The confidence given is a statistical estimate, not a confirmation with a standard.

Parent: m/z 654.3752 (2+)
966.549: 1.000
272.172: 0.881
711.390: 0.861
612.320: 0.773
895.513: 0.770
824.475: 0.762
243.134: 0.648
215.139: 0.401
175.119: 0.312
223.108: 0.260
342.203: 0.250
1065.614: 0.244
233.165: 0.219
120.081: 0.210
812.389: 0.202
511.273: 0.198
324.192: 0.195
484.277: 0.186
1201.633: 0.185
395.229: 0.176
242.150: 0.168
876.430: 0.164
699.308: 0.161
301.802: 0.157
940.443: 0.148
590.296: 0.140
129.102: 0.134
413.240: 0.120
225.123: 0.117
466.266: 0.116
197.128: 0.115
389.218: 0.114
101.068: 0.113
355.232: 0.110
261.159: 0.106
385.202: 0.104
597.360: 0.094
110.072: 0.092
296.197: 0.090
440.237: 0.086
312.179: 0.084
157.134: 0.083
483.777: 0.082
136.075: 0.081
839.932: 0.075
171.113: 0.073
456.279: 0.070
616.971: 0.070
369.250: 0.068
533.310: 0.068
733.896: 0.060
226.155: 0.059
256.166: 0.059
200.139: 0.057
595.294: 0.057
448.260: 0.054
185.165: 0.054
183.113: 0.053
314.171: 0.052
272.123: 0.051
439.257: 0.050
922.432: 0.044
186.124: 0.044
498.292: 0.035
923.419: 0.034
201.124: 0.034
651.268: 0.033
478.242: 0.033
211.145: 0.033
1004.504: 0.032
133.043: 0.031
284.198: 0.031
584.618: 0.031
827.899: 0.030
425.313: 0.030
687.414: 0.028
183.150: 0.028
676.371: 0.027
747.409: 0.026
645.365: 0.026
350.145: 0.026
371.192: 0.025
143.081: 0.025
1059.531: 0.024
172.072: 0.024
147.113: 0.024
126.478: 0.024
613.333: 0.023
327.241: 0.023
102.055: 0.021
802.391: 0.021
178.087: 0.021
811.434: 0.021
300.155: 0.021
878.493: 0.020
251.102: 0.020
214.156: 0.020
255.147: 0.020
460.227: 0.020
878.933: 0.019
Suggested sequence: ELVAALVTAQHR (99%)
Formula: C57H98N18O17 | Theoretical neutral mass: 1306.7357 Da | Explained intensity: 62% | Bonds covered: 10 of 11 | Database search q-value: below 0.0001 | From protein: Uncharacterized protein (SMACR_08289, A0A8S8ZPF2) | Precursor neutral mass: 1306.736 Da
Peak identities: 175.119 [y1], 312.179 [y2], 440.237 [y3], 511.273 [y4], 612.320 [y5], 711.390 [y6], 824.475 [y7], 895.513 [y8], 448.260 [y8 2+], 966.549 [y9], 483.777 [y9 2+], 1065.614 [y10], 533.310 [y10 2+], 243.134 [b2], 342.203 [b3], 413.240 [b4], 484.277 [b5], 597.360 [b6], 595.294 [y5-NH3], 878.493 [y8-NH3], 439.257 [y8-H2O 2+], 225.123 [b2-H2O], 324.192 [b3-H2O], 395.229 [b4-H2O], 466.266 [b5-H2O], 102.055 [a1], 215.139 [a2], 456.279 [a5], 645.365 [precursor-H2O 2+], 143.081 [internal AA], 171.113 [internal VA], 183.113 [internal VT-H2O], 201.124 [internal VT], 242.150 [internal VAA], 256.166 [internal AAL], 284.198 [internal LVA], 355.232 [internal LVAA], 110.072 [H immonium]

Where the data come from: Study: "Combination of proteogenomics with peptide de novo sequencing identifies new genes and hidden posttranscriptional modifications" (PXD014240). The sample under study is from Sordaria macrospora. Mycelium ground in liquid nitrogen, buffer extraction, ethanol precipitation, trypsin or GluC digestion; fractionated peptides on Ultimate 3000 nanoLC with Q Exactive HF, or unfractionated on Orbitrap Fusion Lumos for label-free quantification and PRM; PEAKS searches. Sample details: strain: R19027 (wild type); genotype: wild type; genome: PRJNA391581; material: mycelium; time: 7 days; medium: BMM liquid medium; method: trypsin digestion, pH 8. The proteins had been digested by trypsin.